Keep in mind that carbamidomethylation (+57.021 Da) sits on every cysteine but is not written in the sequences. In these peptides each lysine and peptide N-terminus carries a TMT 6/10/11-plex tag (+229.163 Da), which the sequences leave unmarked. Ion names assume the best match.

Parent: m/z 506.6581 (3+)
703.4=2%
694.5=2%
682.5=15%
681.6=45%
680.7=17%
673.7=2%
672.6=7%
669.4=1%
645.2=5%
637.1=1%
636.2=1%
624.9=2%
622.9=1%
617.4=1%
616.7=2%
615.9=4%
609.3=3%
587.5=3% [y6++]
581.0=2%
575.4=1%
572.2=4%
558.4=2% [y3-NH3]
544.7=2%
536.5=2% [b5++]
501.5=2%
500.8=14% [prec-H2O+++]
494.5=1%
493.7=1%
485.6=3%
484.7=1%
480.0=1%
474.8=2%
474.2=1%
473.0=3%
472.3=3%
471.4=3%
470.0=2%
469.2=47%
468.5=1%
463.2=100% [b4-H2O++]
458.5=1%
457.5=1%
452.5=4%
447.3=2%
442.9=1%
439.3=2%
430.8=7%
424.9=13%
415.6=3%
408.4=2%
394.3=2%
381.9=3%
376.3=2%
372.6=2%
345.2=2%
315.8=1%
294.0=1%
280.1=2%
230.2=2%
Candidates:
* DKIQQAK (0.65)
* DKLQQAK (0.05)
* something unlisted (0.30)
The I/L forms fit the peaks equally well.

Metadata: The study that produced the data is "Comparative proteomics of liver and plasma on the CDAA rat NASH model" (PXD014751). Taxon: Rattus norvegicus. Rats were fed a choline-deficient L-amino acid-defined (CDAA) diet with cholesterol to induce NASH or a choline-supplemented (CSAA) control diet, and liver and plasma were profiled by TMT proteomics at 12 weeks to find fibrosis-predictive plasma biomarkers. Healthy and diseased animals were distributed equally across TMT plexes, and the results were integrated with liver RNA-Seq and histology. Recorded for this sample: strain: Han Wistar (RjHan:WI); time: 12 weeks on diet; diet: CDAA and CSAA animals mixed in one TMT plex. Proteins were digested with trypsin. Data were collected with CID fragmentation on Orbitrap Fusion Lumos. Fragment tolerance: 0.5 m/z.